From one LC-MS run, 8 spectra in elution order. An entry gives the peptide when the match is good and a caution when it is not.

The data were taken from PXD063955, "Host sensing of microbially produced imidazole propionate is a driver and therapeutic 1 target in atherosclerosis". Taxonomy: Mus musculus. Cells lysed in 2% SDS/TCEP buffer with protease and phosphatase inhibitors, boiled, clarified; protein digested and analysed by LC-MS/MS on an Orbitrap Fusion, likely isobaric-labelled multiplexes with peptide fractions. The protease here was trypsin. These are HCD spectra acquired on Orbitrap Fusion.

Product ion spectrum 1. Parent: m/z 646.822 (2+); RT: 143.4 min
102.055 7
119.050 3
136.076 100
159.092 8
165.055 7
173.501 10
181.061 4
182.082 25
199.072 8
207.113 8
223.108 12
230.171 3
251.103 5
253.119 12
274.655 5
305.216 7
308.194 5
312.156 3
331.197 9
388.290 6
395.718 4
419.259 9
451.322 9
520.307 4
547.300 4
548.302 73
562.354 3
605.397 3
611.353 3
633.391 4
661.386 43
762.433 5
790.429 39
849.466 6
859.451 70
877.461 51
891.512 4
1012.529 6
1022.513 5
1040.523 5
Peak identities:
182.082 y1
253.119 y2
419.259 b1
548.302 b2
661.386 b3
790.429 b4
877.461 b5
1040.523 b6
859.451 b5-H2O
1022.513 b6-H2O
520.307 a2
633.391 a3
762.433 a4
849.466 a5
1012.529 a6
223.108 internal-SY-CO
251.103 internal-SY
102.055 Imm-E
136.076 Imm-Y
305.216 tag ion
Best candidate: [TMTpro]-NELESYAY, confident, 99%
Bond coverage: 7 of 7; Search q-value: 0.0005; Measured neutral mass: 1291.629 Da

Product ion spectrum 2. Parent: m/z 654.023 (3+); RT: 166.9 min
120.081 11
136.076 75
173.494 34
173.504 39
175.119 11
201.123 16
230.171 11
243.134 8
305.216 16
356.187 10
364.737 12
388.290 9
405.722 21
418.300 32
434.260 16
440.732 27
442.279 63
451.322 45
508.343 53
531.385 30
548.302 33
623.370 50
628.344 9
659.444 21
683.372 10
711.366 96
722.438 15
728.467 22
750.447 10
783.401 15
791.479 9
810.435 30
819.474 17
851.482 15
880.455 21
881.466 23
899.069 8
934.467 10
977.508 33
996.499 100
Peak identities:
451.322 y1
508.343 y2
623.370 y3
722.438 y4
851.482 y5
434.260 b1
548.302 b2
711.366 b3
810.435 b4
881.466 b5
996.499 b6
683.372 a3
243.134 internal-IE
136.076 Imm-Y
305.216 tag ion
Best candidate: [TMTpro]-ENYVADIEVDGK[TMTpro], confident, 99%
Bond coverage: 11 of 11; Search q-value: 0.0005; Measured neutral mass: 1959.047 Da

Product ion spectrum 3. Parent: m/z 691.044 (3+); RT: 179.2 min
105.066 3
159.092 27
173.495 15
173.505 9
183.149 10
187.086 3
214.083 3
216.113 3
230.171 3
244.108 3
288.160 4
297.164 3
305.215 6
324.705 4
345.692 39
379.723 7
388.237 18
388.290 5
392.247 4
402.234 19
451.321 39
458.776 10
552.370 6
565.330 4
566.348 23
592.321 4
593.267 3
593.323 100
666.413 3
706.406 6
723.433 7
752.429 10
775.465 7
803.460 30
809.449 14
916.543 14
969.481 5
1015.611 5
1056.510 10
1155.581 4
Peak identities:
451.321 y1
566.348 y2
752.429 y3
809.449 y4
969.481 y5
1056.510 y6
1155.581 y7
392.247 b1
593.323 b3
803.460 b5
916.543 b6
1015.611 b7
565.330 a3
775.465 a5
216.113 internal-GW-CO
244.108 internal-GW
159.092 Imm-W
305.215 tag ion
Best candidate: [TMTpro]-SSNPIIVSC[Carbamidomethyl]GWDK[TMTpro], confident, 99%
Bond coverage: 10 of 12; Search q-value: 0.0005; Measured neutral mass: 2070.110 Da

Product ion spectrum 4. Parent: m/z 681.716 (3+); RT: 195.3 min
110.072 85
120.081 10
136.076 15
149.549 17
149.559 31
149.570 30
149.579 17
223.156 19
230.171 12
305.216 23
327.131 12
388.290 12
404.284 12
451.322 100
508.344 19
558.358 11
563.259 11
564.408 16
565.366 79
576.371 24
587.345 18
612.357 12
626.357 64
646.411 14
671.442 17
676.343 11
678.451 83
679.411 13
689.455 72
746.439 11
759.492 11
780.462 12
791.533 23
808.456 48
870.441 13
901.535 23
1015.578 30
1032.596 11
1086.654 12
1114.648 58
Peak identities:
451.322 y1
564.408 y2
587.345 y8^2+
870.441 b8
120.081 Imm-F
305.216 tag ion
Best candidate: QEAPPSFLPPEASQLK[TMTpro], possible, 45%; alternatively [TMTpro]-VIELTGDVTPDM[Oxidation]K[TMTpro] as its M+1 isotope, unlikely, 10%; alternatively other, possible, 45%
Another sequence also explains some of the peaks.
Measured neutral mass: 2042.126 Da

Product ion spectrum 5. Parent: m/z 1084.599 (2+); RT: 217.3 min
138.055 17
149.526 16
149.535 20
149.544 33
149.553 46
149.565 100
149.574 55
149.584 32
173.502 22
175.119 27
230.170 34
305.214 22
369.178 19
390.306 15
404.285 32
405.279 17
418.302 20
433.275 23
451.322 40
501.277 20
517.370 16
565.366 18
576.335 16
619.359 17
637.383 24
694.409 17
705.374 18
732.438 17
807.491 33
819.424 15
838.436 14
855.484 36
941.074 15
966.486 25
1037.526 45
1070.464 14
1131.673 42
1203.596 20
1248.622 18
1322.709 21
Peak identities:
451.322 y1
565.366 y2
694.409 y3
807.491 y4
1131.673 y7
404.285 b1
576.335 b3
705.374 b4
819.424 b6
966.486 b7
1037.526 b8
1248.622 b10
305.214 tag ion
Best candidate: [TMTpro]-VGDEGGFAPNILENK[TMTpro], confident, 99%
Bond coverage: 11 of 14; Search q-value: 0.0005; Measured neutral mass: 2167.183 Da

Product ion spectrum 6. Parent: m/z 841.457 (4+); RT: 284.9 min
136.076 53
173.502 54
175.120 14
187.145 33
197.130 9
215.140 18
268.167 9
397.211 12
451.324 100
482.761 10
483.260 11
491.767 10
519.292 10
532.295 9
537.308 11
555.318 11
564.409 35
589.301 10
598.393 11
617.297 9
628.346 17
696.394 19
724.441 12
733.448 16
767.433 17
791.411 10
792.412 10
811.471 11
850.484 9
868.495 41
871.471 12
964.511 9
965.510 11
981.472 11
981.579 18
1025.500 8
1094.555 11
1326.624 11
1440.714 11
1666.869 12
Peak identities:
451.324 y1
564.409 y2
724.441 y3
811.471 y4
868.495 y5
981.579 y6
215.140 b2
1666.869 b17
850.484 y5-H2O
197.130 b2-H2O
555.318 b6-H2O
187.145 a2
268.167 internal-PVA
397.211 internal-PVAE
617.297 internal-PVAEGY
136.076 Imm-Y
Best candidate: TLTGTVIDSGDGVTHVIPVAEGYVIGSC[Carbamidomethyl]IK[TMTpro], probable, 90%
Bond coverage: 8 of 29; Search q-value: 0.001; Measured neutral mass: 3361.799 Da

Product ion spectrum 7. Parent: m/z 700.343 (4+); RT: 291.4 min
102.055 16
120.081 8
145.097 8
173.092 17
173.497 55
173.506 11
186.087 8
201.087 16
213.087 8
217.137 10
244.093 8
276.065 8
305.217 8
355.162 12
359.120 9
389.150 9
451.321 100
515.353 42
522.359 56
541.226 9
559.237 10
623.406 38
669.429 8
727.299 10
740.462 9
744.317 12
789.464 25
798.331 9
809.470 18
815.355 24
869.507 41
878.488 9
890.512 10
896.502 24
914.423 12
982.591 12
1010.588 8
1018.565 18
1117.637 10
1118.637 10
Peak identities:
451.321 y1
522.359 y2
623.406 y3
809.470 y5
896.502 y6
201.087 b2
559.237 b6
744.317 b8
815.355 b9
914.423 b10
878.488 y6-H2O
541.226 b6-H2O
798.331 b9-NH3
173.092 a2
186.087 internal-AN
244.093 internal-DGA
276.065 internal-DC[Carbamidomethyl]
359.120 internal-DGAD
389.150 internal-DC[Carbamidomethyl]I
102.055 Imm-E
305.217 tag ion
Best candidate: AEGSDVANAVLDGADC[Carbamidomethyl]IMLSGETAK[TMTpro], probable, 90%
Bond coverage: 10 of 24; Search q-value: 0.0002; Measured neutral mass: 2797.343 Da

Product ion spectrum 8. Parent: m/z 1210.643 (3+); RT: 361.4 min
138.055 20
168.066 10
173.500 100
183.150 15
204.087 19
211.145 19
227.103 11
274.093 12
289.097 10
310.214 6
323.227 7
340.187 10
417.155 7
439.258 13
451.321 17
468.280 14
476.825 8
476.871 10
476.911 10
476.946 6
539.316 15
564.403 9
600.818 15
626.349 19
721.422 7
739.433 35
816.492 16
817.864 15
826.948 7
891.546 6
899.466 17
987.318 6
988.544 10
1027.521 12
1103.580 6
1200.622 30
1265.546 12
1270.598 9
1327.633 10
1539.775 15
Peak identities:
451.321 y1
564.403 y2
816.492 y4
988.544 y6
1103.580 y7
1200.622 y8
600.818 y8^2+
826.948 y12^2+
468.280 b1
539.316 b2
626.349 b3
739.433 b4
899.466 b5
1027.521 b6
1270.598 b8
1327.633 b9
1539.775 b11
721.422 b4-H2O
183.150 internal-PI-CO
211.145 internal-PI
227.103 internal-EP
289.097 internal-C[Carbamidomethyl]Q
310.214 internal-IVP
340.187 internal-PEI
417.155 internal-C[Carbamidomethyl]QQ
439.258 internal-PIVE
Best candidate: [TMTpro]-YASIC[Carbamidomethyl]QQN[Deamidated]GIVPIVEPEILPDGDHDLK[TMTpro], probable, 95%
Bond coverage: 16 of 26; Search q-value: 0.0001; Measured neutral mass: 3628.907 Da